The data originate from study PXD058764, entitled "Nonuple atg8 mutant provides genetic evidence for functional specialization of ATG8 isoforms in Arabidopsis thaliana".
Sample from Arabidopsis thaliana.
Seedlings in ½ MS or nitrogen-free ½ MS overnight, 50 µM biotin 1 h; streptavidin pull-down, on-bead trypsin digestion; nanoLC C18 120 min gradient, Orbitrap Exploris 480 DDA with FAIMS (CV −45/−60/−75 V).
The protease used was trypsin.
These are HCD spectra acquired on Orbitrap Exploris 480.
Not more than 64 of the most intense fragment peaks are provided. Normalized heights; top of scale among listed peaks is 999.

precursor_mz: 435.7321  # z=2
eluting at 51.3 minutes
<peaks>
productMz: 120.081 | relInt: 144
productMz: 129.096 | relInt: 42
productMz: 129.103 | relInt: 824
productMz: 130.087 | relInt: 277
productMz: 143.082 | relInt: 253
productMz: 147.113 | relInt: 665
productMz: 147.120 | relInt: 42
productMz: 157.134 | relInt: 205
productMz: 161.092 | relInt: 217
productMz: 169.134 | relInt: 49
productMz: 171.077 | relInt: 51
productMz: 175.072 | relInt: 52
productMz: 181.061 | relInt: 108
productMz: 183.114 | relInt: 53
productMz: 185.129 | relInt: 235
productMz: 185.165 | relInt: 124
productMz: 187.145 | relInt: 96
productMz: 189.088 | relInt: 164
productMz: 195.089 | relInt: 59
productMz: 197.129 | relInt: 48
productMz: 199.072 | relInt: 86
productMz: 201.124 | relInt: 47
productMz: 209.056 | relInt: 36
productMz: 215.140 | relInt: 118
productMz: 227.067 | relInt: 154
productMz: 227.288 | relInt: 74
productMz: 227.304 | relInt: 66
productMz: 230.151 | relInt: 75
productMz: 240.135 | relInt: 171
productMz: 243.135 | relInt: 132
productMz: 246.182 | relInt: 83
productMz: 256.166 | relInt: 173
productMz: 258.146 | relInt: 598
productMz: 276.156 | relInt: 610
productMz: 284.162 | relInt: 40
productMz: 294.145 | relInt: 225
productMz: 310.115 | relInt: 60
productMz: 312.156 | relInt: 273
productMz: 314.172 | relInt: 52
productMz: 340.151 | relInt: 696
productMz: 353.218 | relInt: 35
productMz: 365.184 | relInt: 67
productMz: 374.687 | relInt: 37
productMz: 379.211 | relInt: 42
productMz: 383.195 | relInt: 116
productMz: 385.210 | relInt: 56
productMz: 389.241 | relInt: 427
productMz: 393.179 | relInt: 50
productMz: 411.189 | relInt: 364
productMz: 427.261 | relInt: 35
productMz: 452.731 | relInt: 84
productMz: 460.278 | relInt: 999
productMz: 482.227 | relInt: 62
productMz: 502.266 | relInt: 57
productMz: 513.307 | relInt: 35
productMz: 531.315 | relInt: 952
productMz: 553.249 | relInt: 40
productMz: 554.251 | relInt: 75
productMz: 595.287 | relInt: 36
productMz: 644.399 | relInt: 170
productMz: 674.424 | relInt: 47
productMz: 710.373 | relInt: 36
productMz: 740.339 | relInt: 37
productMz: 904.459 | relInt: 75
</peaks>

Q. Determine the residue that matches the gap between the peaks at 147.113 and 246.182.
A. The gap is 99.069, which matches valine (V), residue mass 99.068.

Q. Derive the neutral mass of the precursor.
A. Result 869.450 Da; calc: (m/z − 1.00728) × 2.

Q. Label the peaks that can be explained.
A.
- 147.113: y(1) +K
- 246.182: y(2) +V
- 460.278: y(4) +DV
- 531.315: y(5) +A
- 644.399: y(6) +L
- 227.067: b(2) +(pyro)-QD
- 340.151: b(3) +L
- 411.189: b(4) +A
- 129.103: y(1)-H2O
- 130.087: y(1)-NH3
- 513.307: y(5)-H2O
- 209.056: b(2)-H2O
- 393.179: b(4)-H2O
- 199.072: a(2)
- 312.156: a(3)
- 383.195: a(4)
- 157.134: int. LA-CO
- 185.129: int. LA
- 314.172: int. DVV
- 385.210: int. ADVV

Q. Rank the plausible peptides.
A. (pyro)-QDLADVVK - 99%